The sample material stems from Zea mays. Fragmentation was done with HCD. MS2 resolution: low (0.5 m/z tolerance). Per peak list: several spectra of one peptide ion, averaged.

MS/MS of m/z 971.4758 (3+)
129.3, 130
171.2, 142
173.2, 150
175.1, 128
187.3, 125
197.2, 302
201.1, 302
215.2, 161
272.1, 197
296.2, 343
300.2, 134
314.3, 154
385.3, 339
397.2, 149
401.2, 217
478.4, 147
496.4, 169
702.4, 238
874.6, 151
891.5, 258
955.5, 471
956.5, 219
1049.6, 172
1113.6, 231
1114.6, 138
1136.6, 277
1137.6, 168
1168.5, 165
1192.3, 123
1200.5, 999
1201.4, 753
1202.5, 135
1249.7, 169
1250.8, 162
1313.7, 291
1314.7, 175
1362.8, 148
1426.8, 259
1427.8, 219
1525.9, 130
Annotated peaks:
y1	175.1
y8	955.5
y8(2+)	478.4
y10	1113.6
y12	1313.7
y13	1426.8
y14	1525.9
b2	215.2
b3	314.3
b4	385.3
y3-17	300.2
b2-18	197.2
b3-18	296.2
b5-18	496.4
b18-18(2+)	891.5
a2	187.3
y11 or y23(2+)	1200.5
y8 iso1	956.5
y10 iso1	1114.6
y12 iso1	1314.7
y13 iso1	1427.8
Potential peptides:
1. ITVAEPTADAMDTAVLISGTPEQM[+15.9949]HAAR, 0.90
PTMs: oxidation on M24
Molecular formula: C122H202N34O44S2
Monoisotopic mass: 2911.4056 Da
Backbone bonds with an ion: 9 of 27
Residues whose order the peaks leave open: I1-T2, E5-A14, I17-S18, G19-T20, P21-A27